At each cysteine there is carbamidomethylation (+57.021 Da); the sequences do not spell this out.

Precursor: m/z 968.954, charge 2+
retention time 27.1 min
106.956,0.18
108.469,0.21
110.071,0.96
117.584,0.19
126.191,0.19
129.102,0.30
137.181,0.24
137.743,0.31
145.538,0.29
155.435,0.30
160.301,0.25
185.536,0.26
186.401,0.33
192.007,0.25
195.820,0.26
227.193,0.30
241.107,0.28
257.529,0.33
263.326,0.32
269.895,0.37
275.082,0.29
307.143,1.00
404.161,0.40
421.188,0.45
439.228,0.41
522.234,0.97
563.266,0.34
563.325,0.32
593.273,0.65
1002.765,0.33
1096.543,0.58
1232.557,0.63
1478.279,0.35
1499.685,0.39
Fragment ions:
  307.143 y2 +CK
  421.188 y3 +N
  522.234 y4 +T
  593.273 y5 +A
  1096.543 y10
  439.228 b4
  129.102 y1-H2O
  404.161 y3-NH3
  1499.685 b14-NH3
  275.082 int. NC
  110.071 imm(H)
Candidates, best first:
* STIHNCQGYGLLATNCK	good
Modifications: only the fixed ones; Calculated monoisotopic mass: 1935.8931 Da; Residues the ladder does not order: S1-H4, N5-Q7, G8-L12, C16-K17

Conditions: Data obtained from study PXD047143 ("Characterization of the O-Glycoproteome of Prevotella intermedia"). Derived from Prevotella intermedia ATCC 25611 = DSM 20706. Experimental condition: strain: ATCC 25611. The digesting enzyme was trypsin. Spectra from Orbitrap Fusion Lumos.